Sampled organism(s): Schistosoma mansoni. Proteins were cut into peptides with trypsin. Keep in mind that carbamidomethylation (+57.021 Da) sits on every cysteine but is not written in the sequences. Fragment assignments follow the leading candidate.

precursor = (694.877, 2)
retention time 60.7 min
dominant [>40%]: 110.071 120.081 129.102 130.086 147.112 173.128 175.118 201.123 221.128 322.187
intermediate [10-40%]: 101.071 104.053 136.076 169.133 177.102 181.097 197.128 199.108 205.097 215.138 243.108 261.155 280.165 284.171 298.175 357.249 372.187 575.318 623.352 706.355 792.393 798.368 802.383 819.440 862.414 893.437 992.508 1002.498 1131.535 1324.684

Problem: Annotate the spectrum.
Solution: 129.102: y1-H2O, 130.086: y1-NH3, 147.112: y1, 169.133: a2, 197.128: b2, 280.165: b3-H2O, 298.175: b3, 357.249: y3, 792.393: y7, 893.437: y8, 992.508: y9

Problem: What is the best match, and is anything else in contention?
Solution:
#1 VPTVVTSTSCPIK, probability 99%